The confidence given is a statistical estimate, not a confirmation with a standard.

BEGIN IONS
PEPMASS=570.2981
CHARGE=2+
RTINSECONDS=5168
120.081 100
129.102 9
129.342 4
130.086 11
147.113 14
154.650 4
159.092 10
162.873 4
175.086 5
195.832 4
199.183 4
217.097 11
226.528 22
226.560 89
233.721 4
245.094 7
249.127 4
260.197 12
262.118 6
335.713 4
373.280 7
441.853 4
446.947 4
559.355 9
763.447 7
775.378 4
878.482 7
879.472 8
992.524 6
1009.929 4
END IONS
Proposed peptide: FNDGFWLLK
ID confidence: 99%
Monoisotopic mass: 1138.5811 Da | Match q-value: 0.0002 | Measured neutral mass: 1138.582 Da
Peaks accounted for: 147.113 (y1); 260.197 (y2); 373.280 (y3); 559.355 (y4); 763.447 (y6); 878.482 (y7); 992.524 (y8); 262.118 (b2); 129.102 (y1-H2O); 130.086 (y1-NH3); 245.094 (b2-NH3); 120.081 (imm(F)); 159.092 (imm(W))

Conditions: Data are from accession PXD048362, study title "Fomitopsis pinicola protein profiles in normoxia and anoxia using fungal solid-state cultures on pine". Taxon: Fomitopsis pinicola. The digesting enzyme was trypsin. Instrument used: Orbitrap Exploris 480.